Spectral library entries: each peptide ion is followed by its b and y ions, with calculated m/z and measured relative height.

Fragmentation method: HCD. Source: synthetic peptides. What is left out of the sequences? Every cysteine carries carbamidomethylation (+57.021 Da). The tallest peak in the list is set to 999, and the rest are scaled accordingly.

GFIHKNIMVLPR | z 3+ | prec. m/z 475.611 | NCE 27
175.119 59 y1
193.132 9 y3(2+)
205.097 115 b2
242.666 14 y4(2+)
272.172 203 y2
308.186 30 y5(2+)
318.181 21 b3
349.193 68 b6(2+)
385.256 345 y3
405.735 197 b7(2+)
455.240 57 b4
471.255 129 b8(2+)
484.324 999 y4
485.797 100 y8(2+)
520.789 47 b9(2+)
554.326 430 y9(2+)
577.331 20 b10(2+)
583.335 46 b5
610.868 237 y10(2+)
615.365 474 y5
625.858 34 b11(2+)
697.378 121 b6
728.449 69 y6
810.462 106 b7
842.492 104 y7
941.503 21 b8
970.587 60 y8
1040.571 10 b9

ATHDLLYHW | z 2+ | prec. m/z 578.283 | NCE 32
173.092 120 b2
205.097 999 y1
310.151 170 b3
342.156 791 y2
425.178 305 b4
476.238 173 b8(2+)
492.240 932 y7(2+)
505.219 219 y3
538.262 370 b5
542.764 210 y8(2+)
618.303 181 y4
651.346 390 b6
731.388 325 y5
814.409 494 b7
846.414 546 y6
951.468 285 b8

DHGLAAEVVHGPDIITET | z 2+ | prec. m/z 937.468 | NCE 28
120.066 11 y1
249.108 50 y2
253.093 999 b2
310.115 501 b3
350.156 118 y3
423.199 473 b4
463.240 58 y4
494.236 403 b5
515.259 24 b10(2+)
543.770 29 b11(2+)
565.273 210 b6
576.324 21 y5
592.296 21 b12(2+)
649.810 531 b13(2+)
694.315 187 b7
706.352 890 b14(2+)
726.372 40 y14(2+)
762.894 631 b15(2+)
788.404 36 y7
793.384 192 b8
811.425 16 y16(2+)
813.418 250 b16(2+)
845.425 101 y8
877.939 348 b17(2+)
879.955 70 y17(2+)
892.452 189 b9
982.484 161 y9
1029.511 125 b10
1081.552 70 y10
1086.533 50 b11
1180.621 49 y11
1183.585 6 b12
1298.612 37 b13
1309.663 49 y12
1380.701 56 y13
1411.696 33 b14
1451.738 35 y14
1524.781 7 b15

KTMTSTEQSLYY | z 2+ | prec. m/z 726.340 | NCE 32
182.081 548 y1
230.150 87 b2
345.145 999 y2
361.190 70 b3
390.184 47 b7(2+)
454.213 67 b8(2+)
458.229 18 y3
462.238 81 b4
497.729 192 b9(2+)
545.261 40 y4
549.270 72 b5
635.803 45 b11(2+)
650.318 115 b6
779.360 325 b7
907.419 248 b8
994.451 622 b9
1107.535 575 b10
1270.598 41 b11
1323.577 153 y11

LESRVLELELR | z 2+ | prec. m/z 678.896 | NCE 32
175.119 206 y1
243.134 70 b2
288.203 579 y2
330.166 6 b3
414.235 6 b7(2+)
417.246 22 y3
436.266 5 y7(2+)
486.267 41 b4
514.317 8 y8(2+)
530.330 143 y4
535.298 11 b9(2+)
557.833 999 y9(2+)
585.336 37 b5
622.354 17 y10(2+)
659.372 66 y5
698.420 38 b6
772.456 105 y6
827.462 208 b7
871.525 120 y7
940.546 82 b8
1069.589 423 b9
1182.673 58 b10

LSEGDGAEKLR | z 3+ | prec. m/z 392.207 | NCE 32
175.119 523 y1
201.123 143 b2
208.653 6 y3(2+)
273.174 29 y4(2+)
288.203 304 y2
308.692 91 y5(2+)
337.203 644 y6(2+)
394.717 220 y7(2+)
416.298 488 y3
423.227 643 y8(2+)
487.749 217 y9(2+)
500.751 5 b10(2+)
531.265 347 y10(2+)
545.341 557 y4
616.378 229 y5
673.399 845 y6
788.426 228 y7
845.448 999 y8
887.411 8 b9
974.490 23 y9

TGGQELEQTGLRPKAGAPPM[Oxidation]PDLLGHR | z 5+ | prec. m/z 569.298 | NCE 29
156.593 11 y2(2+)
159.076 411 b2
175.119 142 y1
216.098 112 b3
241.645 97 y4(2+)
298.187 98 y5(2+)
312.178 60 y2
344.156 237 b4
369.199 760 y3
383.534 60 y10(3+)
404.227 580 y7(2+)
407.213 9 y11(3+)
473.199 321 b5
477.745 14 y8(2+)
482.283 661 y4
526.271 113 y9(2+)
565.632 263 b17(3+)
574.798 428 y10(2+)
586.283 171 b6
595.367 459 y5
597.983 182 b18(3+)
614.677 20 y17(3+)
630.334 103 b19(3+)
633.684 175 y18(3+)
635.823 68 b12(2+)
667.367 329 y19(3+)
674.346 55 y13(2+)
679.346 190 b20(3+)
684.349 22 b13(2+)
710.053 162 y20(3+)
710.394 294 y6
715.326 76 b7
748.397 24 b14(2+)
750.039 49 b22(3+)
753.067 102 y21(3+)
783.915 20 b15(2+)
790.762 36 y22(3+)
807.447 999 y7
812.426 17 b16(2+)
833.776 47 y23(3+)
843.384 34 b8
847.945 53 b17(2+)
954.483 28 y8
1018.515 44 b20(2+)
1051.535 44 y9

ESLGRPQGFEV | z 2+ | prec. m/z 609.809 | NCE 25
118.086 257 y1
217.082 261 b2
247.129 351 y2
330.166 32 b3
387.187 20 b4
394.197 69 y3
413.214 119 b8(2+)
451.219 90 y4
486.749 242 b9(2+)
501.772 151 y9(2+)
543.289 375 b5
545.288 72 y10(2+)
551.270 723 b10(2+)
579.277 62 y5
676.330 453 y6
768.400 302 b7
825.421 999 b8
832.431 73 y7
889.453 620 y8
972.490 663 b9
1002.537 303 y9
1089.569 31 y10
1101.532 269 b10

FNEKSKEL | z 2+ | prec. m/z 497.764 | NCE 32
132.102 438 y1
261.145 77 y2
262.119 964 b2
367.208 111 y6(2+)
367.695 83 b6(2+)
389.239 296 y3
391.161 307 b3
424.230 861 y7(2+)
432.217 307 b7(2+)
476.271 669 y4
519.256 72 b4
604.366 882 y5
606.288 148 b5
733.409 999 y6
734.383 450 b6
847.452 628 y7
863.426 155 b7

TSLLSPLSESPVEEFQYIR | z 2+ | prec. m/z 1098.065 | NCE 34
175.119 516 y1
189.087 294 b2
288.203 195 y2
302.171 438 b3
415.255 108 b4
451.266 106 y3
502.287 109 b5
579.325 128 y4
726.393 450 y5
847.425 197 y14(2+)
855.436 288 y6
984.479 223 y7
1180.600 999 y9
1267.632 770 y10
1396.674 292 y11
1483.706 614 y12
1596.790 157 y13
1693.843 811 y14
1780.875 240 y15

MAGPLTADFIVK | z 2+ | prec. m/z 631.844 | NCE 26
147.113 125 y1
203.085 377 b2
246.181 110 y2
260.106 195 b3
357.159 17 b4
359.265 30 y3
453.768 19 y8(2+)
470.243 59 b5
502.295 999 y9(2+)
506.334 97 y4
530.805 877 y10(2+)
566.324 130 y11(2+)
621.361 135 y5
642.328 10 b7
692.398 484 y6
757.355 17 b8
793.445 902 y7
904.423 17 b9
906.529 279 y8
1003.582 258 y9
1017.507 26 b10
1060.604 679 y10
1116.576 18 b11
1131.641 244 y11

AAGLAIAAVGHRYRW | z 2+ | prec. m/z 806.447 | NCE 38
143.081 285 b2
200.103 999 b3
205.097 41 y1
313.187 962 b4
361.198 59 y2
384.224 823 b5
487.259 42 y7(2+)
497.308 185 b6
522.778 50 y8(2+)
524.262 135 y3
558.297 89 y9(2+)
568.345 101 b7
614.839 78 y10(2+)
639.382 47 b8
650.357 94 y11(2+)
680.363 26 y4
704.402 173 b14(2+)
706.899 60 y12(2+)
735.410 88 y13(2+)
770.928 43 y14(2+)
817.422 51 y5
874.443 80 y6
973.511 69 y7
1044.549 129 y8
1088.632 42 b12
1115.586 229 y9
1228.670 116 y10
1299.707 113 y11
1469.812 20 y13

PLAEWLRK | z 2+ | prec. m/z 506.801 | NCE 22
147.113 71 y1
211.144 486 b2
282.181 145 b3
303.214 60 y2
401.732 171 y6(2+)
411.224 147 b4
416.298 84 y3
433.748 145 b7(2+)
458.274 231 y7(2+)
597.303 42 b5
602.377 205 y4
710.387 27 b6
731.420 220 y5
802.457 999 y6
866.488 77 b7
915.541 209 y7